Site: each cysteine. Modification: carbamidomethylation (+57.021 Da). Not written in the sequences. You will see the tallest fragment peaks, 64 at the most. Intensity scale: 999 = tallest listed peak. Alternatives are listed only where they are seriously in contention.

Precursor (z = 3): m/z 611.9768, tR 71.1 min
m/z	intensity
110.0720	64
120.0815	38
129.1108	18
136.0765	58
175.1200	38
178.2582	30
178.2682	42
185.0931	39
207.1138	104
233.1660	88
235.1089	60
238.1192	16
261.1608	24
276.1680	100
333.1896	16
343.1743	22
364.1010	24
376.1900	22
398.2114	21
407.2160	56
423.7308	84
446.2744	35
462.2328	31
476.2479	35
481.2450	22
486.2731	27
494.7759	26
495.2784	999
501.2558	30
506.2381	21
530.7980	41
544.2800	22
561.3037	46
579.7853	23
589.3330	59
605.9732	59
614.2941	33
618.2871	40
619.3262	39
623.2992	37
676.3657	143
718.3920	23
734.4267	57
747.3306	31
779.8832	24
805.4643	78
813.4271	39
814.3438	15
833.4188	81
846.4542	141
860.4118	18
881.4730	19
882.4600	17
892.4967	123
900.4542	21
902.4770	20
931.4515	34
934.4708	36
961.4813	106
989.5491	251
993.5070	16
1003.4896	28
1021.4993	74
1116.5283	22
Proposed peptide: RADYLVDTSHSIAETR
Confidence: very high, 99%
Mods: none; Monoisotopic mass: 1832.9017 Da; Precursor error: +3.7 ppm; Bond coverage: 12 of 15; Protein: Dephospho-CoA kinase (coaE, Q2KE98); Location: 166-181
Matched peaks: 175.1200 (y1+), 276.1680 (y2+), 476.2479 (y4+), 589.3330 (y5+), 676.3657 (y6+), 813.4271 (y7+), 407.2160 (y7++), 900.4542 (y8+), 501.2558 (y9++), 1116.5283 (y10+), 343.1743 (b3+), 506.2381 (b4+), 619.3262 (b5+), 718.3920 (b6+), 833.4188 (b7+), 934.4708 (b8+), 1021.4993 (b9+), 579.7853 (b10++), 623.2992 (b11++), 779.8832 (b14++), 398.2114 (y7-H2O++), 1003.4896 (b9-H2O+), 614.2941 (b11-H2O++), 993.5070 (a9+), 605.9732 (precursor-H2O+++), 110.0720 (imm H), 136.0765 (imm Y)

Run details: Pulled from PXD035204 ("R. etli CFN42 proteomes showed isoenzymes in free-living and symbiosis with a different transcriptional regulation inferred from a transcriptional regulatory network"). Organism of origin: Rhizobium etli CFN 42. Cleaved with trypsin. Precursors were fragmented using HCD; instrument: LTQ.